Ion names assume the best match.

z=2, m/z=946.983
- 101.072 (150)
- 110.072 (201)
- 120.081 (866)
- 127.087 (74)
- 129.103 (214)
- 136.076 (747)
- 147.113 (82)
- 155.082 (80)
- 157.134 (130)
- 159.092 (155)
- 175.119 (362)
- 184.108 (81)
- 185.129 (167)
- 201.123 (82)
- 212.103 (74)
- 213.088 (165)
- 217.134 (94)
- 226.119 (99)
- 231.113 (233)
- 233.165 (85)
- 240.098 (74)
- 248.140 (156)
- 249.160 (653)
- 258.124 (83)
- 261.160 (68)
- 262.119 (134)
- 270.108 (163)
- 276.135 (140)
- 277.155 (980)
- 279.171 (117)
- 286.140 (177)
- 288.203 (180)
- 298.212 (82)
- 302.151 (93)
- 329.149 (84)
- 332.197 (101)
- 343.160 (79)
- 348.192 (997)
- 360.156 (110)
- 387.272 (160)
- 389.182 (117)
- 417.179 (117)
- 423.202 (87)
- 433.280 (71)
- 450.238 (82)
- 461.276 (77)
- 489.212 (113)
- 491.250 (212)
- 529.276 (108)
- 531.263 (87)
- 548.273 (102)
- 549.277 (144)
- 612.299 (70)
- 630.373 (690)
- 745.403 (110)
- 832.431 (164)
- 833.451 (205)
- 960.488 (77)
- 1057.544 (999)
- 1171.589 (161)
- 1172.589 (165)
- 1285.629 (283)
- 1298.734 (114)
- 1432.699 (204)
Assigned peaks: y1 +R (175.119), y2 +I (288.203), y3 +V (387.272), y5 +GW (630.373), y6 +D (745.403), y7 +S (832.431), y8 +Q (960.488), y9 +P (1057.544), y9(2+) (529.276), y10 +N (1171.589), y11 +N (1285.629), y12 +F (1432.699), b2 +YL (277.155), b3 +A (348.192), b4 +L (461.276), a2 (249.160), a4 (433.280), int LA-28 (157.134), int NP-28 (184.108), int LA (185.129), int NP (212.103), int PQ (226.119), int LF-28 (233.165), int LF (261.160), int FN (262.119), int LAL (298.212), int ALF (332.197), imm. Q (101.072), imm. F (120.081), imm. Y (136.076), imm. W (159.092), y10+i (1172.589)
Call: YLALFNNPQSDGWVIR 0.99
Calculated monoisotopic mass: 1891.9581 Da
Measured neutral mass: 1891.951 Da

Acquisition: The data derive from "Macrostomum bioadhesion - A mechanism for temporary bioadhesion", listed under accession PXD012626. The specimen is from Macrostomum lignano. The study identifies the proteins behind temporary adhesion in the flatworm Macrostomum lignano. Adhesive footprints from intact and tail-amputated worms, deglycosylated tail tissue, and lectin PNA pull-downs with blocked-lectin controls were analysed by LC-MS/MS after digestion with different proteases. Sample details: strain: DV1. Protein digestion was performed with trypsin. Acquisition details: instrument Q Exactive, fragmentation HCD.